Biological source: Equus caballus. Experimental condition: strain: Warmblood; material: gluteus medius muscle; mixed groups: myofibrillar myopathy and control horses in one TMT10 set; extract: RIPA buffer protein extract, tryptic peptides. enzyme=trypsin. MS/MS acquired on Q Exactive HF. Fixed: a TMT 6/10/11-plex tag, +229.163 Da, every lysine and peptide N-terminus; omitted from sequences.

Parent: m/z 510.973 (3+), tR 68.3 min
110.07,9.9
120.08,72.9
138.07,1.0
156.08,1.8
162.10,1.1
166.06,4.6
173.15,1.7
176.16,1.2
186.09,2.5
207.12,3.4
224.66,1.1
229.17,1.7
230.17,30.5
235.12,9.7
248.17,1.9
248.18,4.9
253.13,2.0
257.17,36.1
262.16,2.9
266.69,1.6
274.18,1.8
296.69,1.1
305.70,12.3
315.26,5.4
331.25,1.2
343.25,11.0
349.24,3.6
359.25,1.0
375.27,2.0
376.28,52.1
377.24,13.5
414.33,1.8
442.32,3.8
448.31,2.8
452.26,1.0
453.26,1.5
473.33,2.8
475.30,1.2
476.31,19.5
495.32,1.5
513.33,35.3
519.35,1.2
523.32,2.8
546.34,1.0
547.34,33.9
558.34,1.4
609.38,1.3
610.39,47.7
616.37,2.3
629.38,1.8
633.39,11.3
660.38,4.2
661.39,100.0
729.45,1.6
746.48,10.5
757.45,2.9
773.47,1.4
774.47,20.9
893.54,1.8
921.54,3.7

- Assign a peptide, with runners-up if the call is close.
  * FVANIFPHK	0.99

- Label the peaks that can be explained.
  376.28 -> y1 +K, 513.33 -> y2 +H, 257.17 -> y2++, 610.39 -> y3 +P, 305.70 -> y3++, 757.45 -> y4 +F, 377.24 -> b1 +F, 476.31 -> b2 +V, 547.34 -> b3 +A, 661.39 -> b4 +N, 774.47 -> b5 +I, 921.54 -> b6 +F, 359.25 -> y1-NH3, 495.32 -> y2-H2O, 349.24 -> a1, 448.31 -> a2, 519.35 -> a3, 633.39 -> a4, 746.48 -> a5, 893.54 -> a6, 186.09 -> int(AN), 207.12 -> int(PH-CO), 235.12 -> int(PH), 110.07 -> H immonium, 120.08 -> F immonium, 230.17 -> intact tag

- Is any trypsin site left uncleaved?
  No missed cleavages.

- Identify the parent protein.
  inorganic diphosphatase (PPA2, A0A3Q2I8U5), residues 110 to 118.

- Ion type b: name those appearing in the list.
  b1, b2, b3, b4, b5 and b6.

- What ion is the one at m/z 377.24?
  m/z 377.24 = b1; the first residue (F), charge 1+.